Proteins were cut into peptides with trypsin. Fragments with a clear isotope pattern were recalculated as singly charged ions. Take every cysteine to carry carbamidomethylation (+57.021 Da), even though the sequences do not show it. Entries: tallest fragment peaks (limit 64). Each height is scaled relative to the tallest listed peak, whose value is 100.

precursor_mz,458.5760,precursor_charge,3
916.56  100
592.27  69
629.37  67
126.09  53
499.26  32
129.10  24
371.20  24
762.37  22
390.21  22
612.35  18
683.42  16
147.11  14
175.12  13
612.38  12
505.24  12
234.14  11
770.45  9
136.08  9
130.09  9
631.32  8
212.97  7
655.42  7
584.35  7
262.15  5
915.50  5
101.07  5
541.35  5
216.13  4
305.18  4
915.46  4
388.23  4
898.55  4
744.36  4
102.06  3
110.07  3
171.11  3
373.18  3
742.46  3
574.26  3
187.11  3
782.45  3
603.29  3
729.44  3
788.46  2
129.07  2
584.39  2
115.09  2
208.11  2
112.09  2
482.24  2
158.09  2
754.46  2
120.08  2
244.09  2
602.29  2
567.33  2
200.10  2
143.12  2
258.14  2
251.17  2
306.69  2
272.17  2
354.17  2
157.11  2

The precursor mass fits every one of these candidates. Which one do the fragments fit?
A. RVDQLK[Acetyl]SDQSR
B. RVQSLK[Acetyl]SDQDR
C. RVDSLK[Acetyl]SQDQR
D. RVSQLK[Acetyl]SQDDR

(A)
Number of matched b and y ions: 10 for A, 3 for B, 2 for C and 3 for D.

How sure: 0.90
Peak identities:
| m/z | ion |
|---|---|
| 175.12 | y1+ |
| 262.15 | y2+ |
| 390.21 | y3+ |
| 505.24 | y4+ |
| 592.27 | y5+ |
| 762.37 | y6+ |
| 371.20 | b3+ |
| 499.26 | b4+ |
| 612.35 | b5+ |
| 782.45 | b6+ |
| 157.11 | y1-H2O+ |
| 158.09 | y1-NH3+ |
| 373.18 | y3-NH3+ |
| 574.26 | y5-H2O+ |
| 744.36 | y6-H2O+ |
| 120.08 | b2-NH3++ |
| 354.17 | b3-NH3+ |
| 482.24 | b4-NH3+ |
| 584.35 | a5+ |
| 754.46 | a6+ |
| 101.07 | Imm-Q |
| 112.09 | Imm-R-NH3 |
| 126.09 | Imm-K(ac)-NH3 |
| 143.12 | Imm-K(ac) |